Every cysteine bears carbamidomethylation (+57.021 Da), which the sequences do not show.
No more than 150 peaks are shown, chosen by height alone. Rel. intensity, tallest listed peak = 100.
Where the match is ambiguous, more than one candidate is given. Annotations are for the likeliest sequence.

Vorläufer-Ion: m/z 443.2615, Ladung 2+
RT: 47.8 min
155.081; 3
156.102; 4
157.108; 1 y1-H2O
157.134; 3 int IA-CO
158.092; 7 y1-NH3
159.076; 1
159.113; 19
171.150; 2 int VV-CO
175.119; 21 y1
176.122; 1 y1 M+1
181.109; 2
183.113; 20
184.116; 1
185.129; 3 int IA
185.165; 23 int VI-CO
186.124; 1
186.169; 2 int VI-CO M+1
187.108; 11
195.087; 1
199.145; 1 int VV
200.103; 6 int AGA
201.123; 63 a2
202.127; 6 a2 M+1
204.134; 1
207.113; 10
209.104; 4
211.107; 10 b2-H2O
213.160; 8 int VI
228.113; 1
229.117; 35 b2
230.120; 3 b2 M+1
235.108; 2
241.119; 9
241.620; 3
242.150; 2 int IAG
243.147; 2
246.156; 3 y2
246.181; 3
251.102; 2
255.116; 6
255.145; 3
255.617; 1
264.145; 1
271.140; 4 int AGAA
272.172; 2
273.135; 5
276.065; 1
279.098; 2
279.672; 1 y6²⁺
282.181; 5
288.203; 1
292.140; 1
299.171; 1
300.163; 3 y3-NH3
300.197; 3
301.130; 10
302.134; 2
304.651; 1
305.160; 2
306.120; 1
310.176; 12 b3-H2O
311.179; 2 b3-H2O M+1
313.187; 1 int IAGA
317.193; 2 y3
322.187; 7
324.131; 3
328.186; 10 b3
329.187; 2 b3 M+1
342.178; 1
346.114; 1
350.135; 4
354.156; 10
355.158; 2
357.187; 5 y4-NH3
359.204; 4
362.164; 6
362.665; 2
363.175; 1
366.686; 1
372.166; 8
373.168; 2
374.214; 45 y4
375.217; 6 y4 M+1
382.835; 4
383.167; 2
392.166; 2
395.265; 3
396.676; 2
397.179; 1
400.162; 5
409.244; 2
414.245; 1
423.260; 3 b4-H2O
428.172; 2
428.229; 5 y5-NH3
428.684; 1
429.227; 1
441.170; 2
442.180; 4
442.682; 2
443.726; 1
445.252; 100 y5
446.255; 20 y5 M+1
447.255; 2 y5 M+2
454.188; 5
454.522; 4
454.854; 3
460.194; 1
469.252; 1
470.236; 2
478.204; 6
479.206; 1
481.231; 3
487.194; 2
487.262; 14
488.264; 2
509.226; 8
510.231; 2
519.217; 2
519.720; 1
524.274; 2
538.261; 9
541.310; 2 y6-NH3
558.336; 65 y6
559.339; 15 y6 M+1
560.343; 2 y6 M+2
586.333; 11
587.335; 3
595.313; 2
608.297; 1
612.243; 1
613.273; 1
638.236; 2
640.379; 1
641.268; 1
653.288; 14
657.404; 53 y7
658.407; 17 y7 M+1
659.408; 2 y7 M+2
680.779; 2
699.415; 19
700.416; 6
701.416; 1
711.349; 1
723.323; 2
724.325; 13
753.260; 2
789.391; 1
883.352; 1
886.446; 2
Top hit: EVVIAGAAR (99%)
PTMs: none
Calculated monoisotopic mass: 884.5080 Da
Error: +0.5 ppm
Intensity explained: 59%
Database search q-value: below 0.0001
Protein match: Acetyl-CoA C-acetyltransferase (SPO3408, Q5LN04)
Protein positions: 3-11

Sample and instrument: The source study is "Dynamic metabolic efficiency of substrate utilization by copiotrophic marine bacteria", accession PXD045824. Species listed for the study: Alteromonas macleodii and Ruegeria pomeroyi DSS-3. The sample: strain: DSS-3; material: cells; medium: acetate. Enzyme used for proteolysis: trypsin. Data acquired on Orbitrap Fusion.